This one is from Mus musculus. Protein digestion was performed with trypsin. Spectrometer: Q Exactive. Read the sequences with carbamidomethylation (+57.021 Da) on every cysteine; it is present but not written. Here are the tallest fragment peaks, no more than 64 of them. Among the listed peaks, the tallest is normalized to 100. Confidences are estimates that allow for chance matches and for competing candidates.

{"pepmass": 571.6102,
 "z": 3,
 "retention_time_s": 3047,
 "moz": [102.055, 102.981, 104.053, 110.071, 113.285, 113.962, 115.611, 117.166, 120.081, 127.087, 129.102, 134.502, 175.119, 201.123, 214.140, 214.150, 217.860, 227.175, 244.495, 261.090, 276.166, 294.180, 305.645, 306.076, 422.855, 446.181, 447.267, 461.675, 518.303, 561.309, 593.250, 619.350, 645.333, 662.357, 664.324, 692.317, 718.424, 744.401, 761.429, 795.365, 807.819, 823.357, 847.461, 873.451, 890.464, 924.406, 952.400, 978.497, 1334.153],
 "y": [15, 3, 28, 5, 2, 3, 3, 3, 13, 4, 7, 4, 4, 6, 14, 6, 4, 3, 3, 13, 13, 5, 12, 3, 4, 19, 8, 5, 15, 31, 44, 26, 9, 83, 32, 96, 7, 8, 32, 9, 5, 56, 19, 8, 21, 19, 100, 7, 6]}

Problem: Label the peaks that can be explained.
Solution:
102.055  imm(E)
104.053  imm(M)
120.081  imm(F)
175.119  y1
201.123  internal VT
261.090  internal ME
276.166  y2
446.181  b3
447.267  y3
561.309  y4
593.250  b4
645.333  y5-NH3
662.357  y5
664.324  a5
692.317  b5
744.401  y6-NH3
761.429  y6
795.365  a6
823.357  b6
890.464  y7
924.406  a7
952.400  b7

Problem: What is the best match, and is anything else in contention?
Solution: RCEFVMEVTNK(carb)TR (confidence 0.90)